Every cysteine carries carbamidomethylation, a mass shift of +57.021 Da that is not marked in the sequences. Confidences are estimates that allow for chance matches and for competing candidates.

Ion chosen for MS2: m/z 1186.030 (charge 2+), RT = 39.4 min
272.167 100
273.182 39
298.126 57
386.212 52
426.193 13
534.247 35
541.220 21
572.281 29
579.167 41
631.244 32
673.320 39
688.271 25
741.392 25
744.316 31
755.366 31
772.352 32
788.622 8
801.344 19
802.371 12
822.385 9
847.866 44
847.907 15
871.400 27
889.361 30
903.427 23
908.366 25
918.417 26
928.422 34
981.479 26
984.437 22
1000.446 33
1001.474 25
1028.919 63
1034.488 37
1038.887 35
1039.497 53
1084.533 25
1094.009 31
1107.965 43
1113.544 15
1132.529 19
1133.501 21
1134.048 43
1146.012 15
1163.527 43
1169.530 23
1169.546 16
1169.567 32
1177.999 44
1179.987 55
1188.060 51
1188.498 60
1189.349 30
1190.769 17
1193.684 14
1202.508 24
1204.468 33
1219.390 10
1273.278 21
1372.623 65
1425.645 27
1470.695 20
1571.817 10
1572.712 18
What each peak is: 272.167 -> y2; 386.212 -> y3; 572.281 -> y5; 673.320 -> y6; 1169.546 -> y11; 928.422 -> y18^2+; 631.244 -> b6; 688.271 -> b7; 801.344 -> b8; 1000.446 -> b10; 1202.508 -> b12; 1425.645 -> y14-NH3
Ranking:
* GTELDDGIQADSGPINDTDANPR 90%
Molecular formula: C95H151N29O42; Theoretical neutral mass: 2370.0571 Da; Backbone bonds with an ion: 10 of 22; Organism: Homo sapiens; Measured neutral mass: 2370.045 Da; Residues the ladder does not order: G1-D5, Q9-A10, D11-S12, G13-D17, D19-A20, P22-R23

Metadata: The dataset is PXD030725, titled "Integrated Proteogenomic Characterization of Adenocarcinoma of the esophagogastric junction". Sample source (organism): Homo sapiens. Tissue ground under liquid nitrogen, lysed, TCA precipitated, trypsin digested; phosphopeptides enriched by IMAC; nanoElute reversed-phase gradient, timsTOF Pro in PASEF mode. Sample details: material: esophagogastric junction tissue. Digestion enzyme: trypsin.